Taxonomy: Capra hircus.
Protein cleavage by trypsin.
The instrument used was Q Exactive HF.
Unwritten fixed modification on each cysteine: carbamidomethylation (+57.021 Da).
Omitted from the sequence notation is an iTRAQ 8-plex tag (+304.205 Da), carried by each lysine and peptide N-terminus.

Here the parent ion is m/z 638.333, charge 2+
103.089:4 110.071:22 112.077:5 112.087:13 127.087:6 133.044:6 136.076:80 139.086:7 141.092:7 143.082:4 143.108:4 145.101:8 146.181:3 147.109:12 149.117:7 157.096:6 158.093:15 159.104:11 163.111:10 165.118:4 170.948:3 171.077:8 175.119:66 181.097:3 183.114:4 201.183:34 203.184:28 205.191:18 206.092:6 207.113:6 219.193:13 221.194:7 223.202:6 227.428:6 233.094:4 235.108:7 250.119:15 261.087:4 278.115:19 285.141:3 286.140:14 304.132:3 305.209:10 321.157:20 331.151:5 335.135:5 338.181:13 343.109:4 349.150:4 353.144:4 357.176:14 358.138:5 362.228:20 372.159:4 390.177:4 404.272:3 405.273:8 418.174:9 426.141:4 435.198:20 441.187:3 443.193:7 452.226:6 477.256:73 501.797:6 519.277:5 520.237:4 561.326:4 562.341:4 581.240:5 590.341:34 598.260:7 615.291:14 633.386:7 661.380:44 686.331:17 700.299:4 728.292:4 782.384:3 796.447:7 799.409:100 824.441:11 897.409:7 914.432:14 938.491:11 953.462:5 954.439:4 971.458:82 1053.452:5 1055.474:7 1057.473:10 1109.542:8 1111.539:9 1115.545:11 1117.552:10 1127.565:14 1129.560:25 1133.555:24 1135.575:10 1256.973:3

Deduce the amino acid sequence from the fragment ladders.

The neutral mass is 1274.651 Da for the 2+ precursor at m/z 638.333.

The y series goes from the C-terminus, and its starting value is water plus a proton (19.018):
y1 175.119: +156.101 = R
y2 338.181: +163.062 = Y
y3 452.226: +114.045 = N
y4 615.291: +163.065 = Y
y5 686.331: +71.040 = A
y6 799.409: +113.078 = L/I
y7 914.432: +115.023 = D
What remains between the final y ion and the whole peptide (MH+)? 361.23 = G with the terminal +304.21

For the b series, read from the N-terminus and start from a proton (1.007):
b1 362.228: +361.221 = G with the terminal +304.21
b2 477.256: +115.028 = D
b3 590.341: +113.085 = L/I
b4 661.380: +71.039 = A
b5 824.441: +163.061 = Y
b6 938.491: +114.050 = N
From the last b ion to the whole peptide (MH+ - H2O): 319.16 = perhaps R + Y (order unknown)

Peptide: GDLAYNYR | calculated mass: 1274.656 Da. Caveat: nothing in these steps tells L from I.

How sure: 99%
Annotation:
- 175.119: y1
- 338.181: y2
- 452.226: y3
- 615.291: y4
- 686.331: y5
- 799.409: y6
- 914.432: y7
- 362.228: b1
- 477.256: b2
- 590.341: b3
- 661.380: b4
- 824.441: b5
- 938.491: b6
- 158.093: y1-NH3
- 321.157: y2-NH3
- 435.198: y3-NH3
- 598.260: y4-NH3
- 782.384: y6-NH3
- 897.409: y7-NH3
- 562.341: a3
- 633.386: a4
- 796.447: a5
- 207.113: int(AY-CO)
- 235.108: int(AY)
- 250.119: int(YN-CO)
- 278.115: int(YN)
- 349.150: int(AYN)
- 112.087: imm R-NH3
- 136.076: imm Y
- 305.209: tag ion